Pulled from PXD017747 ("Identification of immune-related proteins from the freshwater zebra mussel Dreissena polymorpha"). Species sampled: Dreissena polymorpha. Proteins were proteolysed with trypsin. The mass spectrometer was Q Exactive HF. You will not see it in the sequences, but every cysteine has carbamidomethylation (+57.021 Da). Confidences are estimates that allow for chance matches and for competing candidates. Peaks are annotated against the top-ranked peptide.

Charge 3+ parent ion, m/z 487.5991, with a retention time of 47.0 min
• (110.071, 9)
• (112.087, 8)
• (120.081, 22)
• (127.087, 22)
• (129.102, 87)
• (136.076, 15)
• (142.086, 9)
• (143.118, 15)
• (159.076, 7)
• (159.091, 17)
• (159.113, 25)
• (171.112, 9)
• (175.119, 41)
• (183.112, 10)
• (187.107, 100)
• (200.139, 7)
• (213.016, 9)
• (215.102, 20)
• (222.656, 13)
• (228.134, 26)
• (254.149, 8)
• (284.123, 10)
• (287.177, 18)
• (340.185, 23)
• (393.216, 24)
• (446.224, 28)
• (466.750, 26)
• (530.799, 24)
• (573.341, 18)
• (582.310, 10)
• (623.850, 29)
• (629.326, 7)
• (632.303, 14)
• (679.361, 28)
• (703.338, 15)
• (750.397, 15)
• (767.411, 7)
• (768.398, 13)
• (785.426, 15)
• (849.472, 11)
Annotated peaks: 187.11 [a2]; 175.12 [y1]; 623.85 [y10++]; 466.75 [y7++]; 530.80 [y8++]; 393.22 [y6++]; 120.08 [F immonium]; 215.10 [b2]; 573.34 [y4]; 287.18 [y4++]; 785.43 [y6]; 768.40 [y6-NH3]; 222.66 [y3++]; 284.12 [b3-H2O]; 112.09 [R-NH3 immonium]; 767.41 [y6-H2O]
Peptide: DVSVKFPDELRR (very high)
Calculated monoisotopic mass: 1459.7783 Da
Precursor error: -2.0 ppm
Explained intensity: 48%
Cleavages seen: 7 of 11
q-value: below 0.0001
From protein: Uncharacterized protein (DPMN_034226, A0A9D4M8K8)
Protein's organism: Dreissena polymorpha
Observed mass: 1459.775 Da